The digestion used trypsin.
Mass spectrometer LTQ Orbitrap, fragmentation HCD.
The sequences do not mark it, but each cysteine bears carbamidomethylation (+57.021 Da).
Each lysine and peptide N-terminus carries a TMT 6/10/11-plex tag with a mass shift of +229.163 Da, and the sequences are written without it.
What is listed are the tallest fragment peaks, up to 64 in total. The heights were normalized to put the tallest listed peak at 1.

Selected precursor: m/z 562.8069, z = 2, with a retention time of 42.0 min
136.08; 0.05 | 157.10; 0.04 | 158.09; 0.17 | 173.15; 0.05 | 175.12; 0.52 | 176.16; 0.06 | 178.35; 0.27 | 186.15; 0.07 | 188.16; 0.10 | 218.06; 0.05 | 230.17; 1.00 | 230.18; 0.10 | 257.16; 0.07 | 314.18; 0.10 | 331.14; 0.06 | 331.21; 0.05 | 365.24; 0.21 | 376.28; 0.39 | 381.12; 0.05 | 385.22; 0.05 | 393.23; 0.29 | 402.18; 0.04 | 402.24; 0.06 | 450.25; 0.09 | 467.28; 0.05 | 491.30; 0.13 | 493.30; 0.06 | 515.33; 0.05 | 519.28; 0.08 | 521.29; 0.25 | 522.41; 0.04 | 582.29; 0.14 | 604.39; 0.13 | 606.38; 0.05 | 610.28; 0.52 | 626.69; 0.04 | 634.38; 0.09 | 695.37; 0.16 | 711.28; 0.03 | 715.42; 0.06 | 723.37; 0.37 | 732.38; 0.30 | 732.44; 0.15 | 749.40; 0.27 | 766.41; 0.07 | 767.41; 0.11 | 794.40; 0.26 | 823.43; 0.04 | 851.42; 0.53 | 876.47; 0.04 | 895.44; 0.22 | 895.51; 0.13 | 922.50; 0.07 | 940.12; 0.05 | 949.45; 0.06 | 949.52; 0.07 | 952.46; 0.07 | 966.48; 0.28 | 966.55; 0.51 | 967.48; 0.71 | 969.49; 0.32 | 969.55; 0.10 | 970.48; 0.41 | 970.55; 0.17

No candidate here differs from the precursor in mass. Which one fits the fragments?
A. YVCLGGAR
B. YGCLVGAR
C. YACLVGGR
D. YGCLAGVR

D fits best. How many b and y ions match? 3 for A, 8 for B, 3 for C and 11 for D.

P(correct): 99%
Fragment annotation:
136.08 → imm(Y)
158.09 → y1-NH3
175.12 → y1
230.17 → intact tag
257.16 → y2-NH3
314.18 → y3-NH3
331.14 → internal GCL
331.21 → y3
365.24 → a1
385.22 → y4-NH3
393.23 → b1
402.18 → internal GCLA
402.24 → y4
450.25 → b2
515.33 → y5
582.29 → a3
610.28 → b3
695.37 → a4
723.37 → b4
732.38 → y7
766.41 → a5
794.40 → b5
823.43 → a6
851.42 → b6